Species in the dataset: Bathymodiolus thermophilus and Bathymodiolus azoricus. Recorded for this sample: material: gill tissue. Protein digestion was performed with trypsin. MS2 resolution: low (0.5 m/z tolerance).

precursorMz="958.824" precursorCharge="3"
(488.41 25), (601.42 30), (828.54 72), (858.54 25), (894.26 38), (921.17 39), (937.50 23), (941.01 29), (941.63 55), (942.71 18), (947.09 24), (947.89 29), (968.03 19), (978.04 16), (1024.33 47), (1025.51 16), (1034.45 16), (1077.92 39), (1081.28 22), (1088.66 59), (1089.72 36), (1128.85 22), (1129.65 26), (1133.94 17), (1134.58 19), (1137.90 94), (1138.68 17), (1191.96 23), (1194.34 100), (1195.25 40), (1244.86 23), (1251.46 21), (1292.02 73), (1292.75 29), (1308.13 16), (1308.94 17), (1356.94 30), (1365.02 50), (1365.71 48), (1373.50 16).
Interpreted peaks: y4 = 488.41; y5 +I = 601.42; y7 +NL = 828.54; y8 +L = 941.63; y9 +M[+15.9949] = 1088.66; y11 +GV = 1244.86; y16 2+ = 921.17; y19 2+ +SLL = 1077.92; y20 2+ +L = 1134.58; y21 2+ +D = 1191.96; y23 2+ +AE = 1292.02; b16 2+ = 894.26; b18 2+ +M[+15.9949]L = 1024.33; b19 2+ +N = 1081.28; b20 2+ +L = 1137.90; b21 2+ +I = 1194.34; b22 2+ +N = 1251.46; b23 2+ +N = 1308.13; b24 2+ +L = 1365.02; y18 2+ or b9 = 1034.45; y8 isotope = 942.71; y9 isotope = 1089.72
Candidates:
1) YEAEDLSLLHTTQEGVM[+15.9949]LNLINNLK (firm)
Chemical formula: C125H204N32O43S
Theoretical neutral mass: 2873.4481 Da
Backbone bonds with an ion: 15 of 24
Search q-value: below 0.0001
Measured neutral mass: 2873.450 Da
Order taken from the database: Y1-E2, A3-E4, S7-L9, H10-E14, G15-V16